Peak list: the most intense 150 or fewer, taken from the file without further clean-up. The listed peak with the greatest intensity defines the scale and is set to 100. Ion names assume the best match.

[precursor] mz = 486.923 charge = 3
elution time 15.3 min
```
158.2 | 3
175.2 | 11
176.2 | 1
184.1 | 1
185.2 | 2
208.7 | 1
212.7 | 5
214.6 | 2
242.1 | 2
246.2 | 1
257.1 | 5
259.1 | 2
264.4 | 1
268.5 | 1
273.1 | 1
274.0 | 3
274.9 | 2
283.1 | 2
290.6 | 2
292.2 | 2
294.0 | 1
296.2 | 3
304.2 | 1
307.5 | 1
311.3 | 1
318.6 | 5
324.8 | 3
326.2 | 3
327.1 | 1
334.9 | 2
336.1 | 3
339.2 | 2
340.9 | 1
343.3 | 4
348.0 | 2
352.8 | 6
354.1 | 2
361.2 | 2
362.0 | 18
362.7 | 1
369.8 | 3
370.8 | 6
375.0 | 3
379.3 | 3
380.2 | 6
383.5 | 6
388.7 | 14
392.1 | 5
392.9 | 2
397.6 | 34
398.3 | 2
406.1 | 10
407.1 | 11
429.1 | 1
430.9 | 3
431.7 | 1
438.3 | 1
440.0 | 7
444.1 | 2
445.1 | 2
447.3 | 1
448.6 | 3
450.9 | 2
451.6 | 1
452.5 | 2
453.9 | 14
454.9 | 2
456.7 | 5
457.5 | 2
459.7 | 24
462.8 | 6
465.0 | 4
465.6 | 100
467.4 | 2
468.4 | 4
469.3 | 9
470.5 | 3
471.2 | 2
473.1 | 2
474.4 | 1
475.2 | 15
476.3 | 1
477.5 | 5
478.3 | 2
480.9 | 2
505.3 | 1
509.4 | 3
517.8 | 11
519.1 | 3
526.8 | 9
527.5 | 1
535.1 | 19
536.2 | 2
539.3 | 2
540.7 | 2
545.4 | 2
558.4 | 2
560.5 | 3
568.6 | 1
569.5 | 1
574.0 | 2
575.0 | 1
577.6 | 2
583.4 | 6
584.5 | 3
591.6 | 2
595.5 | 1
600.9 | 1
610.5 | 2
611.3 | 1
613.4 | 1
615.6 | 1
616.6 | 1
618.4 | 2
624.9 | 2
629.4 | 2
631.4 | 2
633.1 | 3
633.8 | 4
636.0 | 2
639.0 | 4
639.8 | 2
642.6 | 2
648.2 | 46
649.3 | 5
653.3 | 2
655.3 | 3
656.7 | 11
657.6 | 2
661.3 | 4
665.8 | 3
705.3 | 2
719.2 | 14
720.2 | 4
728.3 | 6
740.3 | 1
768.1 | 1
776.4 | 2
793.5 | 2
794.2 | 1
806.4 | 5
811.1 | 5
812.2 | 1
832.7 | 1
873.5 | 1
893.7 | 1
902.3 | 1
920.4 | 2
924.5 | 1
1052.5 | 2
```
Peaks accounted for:
mz,ion
648.2,y5
397.6,b7-H2O(2+) or b7-NH3(2+)
535.1,y4
453.9,b8-H2O(2+)
719.2,y6
656.7,b11(2+)
407.1,y3
517.8,b9-H2O(2+)
406.1,b7(2+)
526.8,b9(2+)
811.1,b7
806.4,y7
649.3,y5 iso1
720.2,y6 iso1
661.3,y11(2+)
920.4,y8
536.2,y4 iso1
812.2,b7 iso1
Leading candidate: HKIC[Carbamidomethyl]NSALQLM[Oxidation]K
Estimated probability: 0.99
PTMs: carbamidomethylation on C4 and oxidation on M11
Monoisotopic mass: 1457.7483 Da
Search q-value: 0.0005
Precursor neutral mass: 1457.747 Da

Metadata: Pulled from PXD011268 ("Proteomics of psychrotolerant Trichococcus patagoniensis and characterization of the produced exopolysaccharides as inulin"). The sample comes from Trichococcus patagoniensis. Conditions of this sample: strain: DSM 18806T; material: cells; treatment: growth at 30 °C; extract: French press lysate, in-gel tryptic digest; fraction: gel slice a. Enzyme used for proteolysis: trypsin. The spectra come from LTQ Orbitrap, and fragmentation was by CID. Expect fragment mass errors of up to 0.5 m/z.